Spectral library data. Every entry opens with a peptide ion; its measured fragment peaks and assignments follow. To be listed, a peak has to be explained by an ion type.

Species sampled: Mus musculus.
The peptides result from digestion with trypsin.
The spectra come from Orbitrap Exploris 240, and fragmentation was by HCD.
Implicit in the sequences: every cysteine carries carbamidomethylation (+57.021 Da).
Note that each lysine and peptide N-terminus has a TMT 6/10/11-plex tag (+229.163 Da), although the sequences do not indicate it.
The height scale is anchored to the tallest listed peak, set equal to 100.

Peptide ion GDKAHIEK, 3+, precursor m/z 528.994
110.071 / 36 [immonium H],
230.170 / 100 [whole tag],
376.275 / 47 [y1],
402.218 / 16 [b2],
484.290 / 40 [b5^2],
505.318 / 27 [y2],
540.831 / 11 [b6^2],
592.382 / 17 [y6^2],
605.352 / 11 [b7^2],
618.401 / 23 [y3],
755.459 / 13 [y4],
826.499 / 8 [y5]
How sure: 99%

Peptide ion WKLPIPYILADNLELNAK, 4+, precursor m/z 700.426
136.076 / 22 [immonium Y],
159.091 / 5 [immonium W],
185.128 / 6 [internal-LA],
230.077 / 8 [internal-DN],
230.170 / 41 [whole tag],
233.128 / 4 [internal-PY-CO],
261.123 / 8 [internal-PY],
374.206 / 8 [internal-IPY],
376.275 / 68 [y1],
443.799 / 13 [b3^2],
447.312 / 59 [y2],
548.867 / 90 [b5^2],
561.355 / 7 [y3],
674.441 / 7 [y4],
678.925 / 100 [b7^2],
735.467 / 82 [b8^2],
773.503 / 4 [b2],
792.009 / 38 [b9^2],
827.526 / 8 [b10^2],
885.042 / 17 [b11^2],
885.543 / 24 [b11^2 isotope],
886.594 / 5 [b3],
942.061 / 14 [b12^2],
1096.726 / 20 [b5]
How sure: 99%